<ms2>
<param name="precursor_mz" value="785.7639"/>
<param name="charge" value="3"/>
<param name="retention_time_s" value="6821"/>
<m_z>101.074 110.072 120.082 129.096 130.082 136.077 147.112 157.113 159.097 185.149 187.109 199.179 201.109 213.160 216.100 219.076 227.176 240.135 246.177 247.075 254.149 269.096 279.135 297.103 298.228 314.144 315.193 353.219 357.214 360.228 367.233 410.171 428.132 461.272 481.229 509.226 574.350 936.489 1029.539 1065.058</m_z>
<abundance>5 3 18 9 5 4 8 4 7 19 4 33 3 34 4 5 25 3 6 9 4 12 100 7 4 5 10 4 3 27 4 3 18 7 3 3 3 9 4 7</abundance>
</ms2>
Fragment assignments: {"147.112": "y1", "199.179": "a2", "227.176": "b2", "246.177": "y2", "357.214": "y3-NH3", "367.233": "b4-H2O", "461.272": "y4", "574.350": "y5", "936.489": "y17++", "1029.539": "y19++", "1065.058": "y20++"}
ID: ILASVGAEADDDRIELLLSQVK
ID confidence: 0.90
Chemical formula: C102H175N27O36; Monoisotopic mass: 2354.2693 Da; Error: +0.2 ppm; Share of listed intensity explained: 24%; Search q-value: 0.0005; Neutral mass: 2354.270 Da

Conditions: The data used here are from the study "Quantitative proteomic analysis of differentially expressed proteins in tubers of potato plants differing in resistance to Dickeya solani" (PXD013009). The sample was sourced from Solanum tuberosum. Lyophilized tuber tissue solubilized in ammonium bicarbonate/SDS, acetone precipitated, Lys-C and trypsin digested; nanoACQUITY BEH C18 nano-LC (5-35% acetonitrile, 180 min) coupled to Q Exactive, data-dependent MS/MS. The sample: material: tuber tissue. Digestion protease: trypsin. The instrument used was Q Exactive.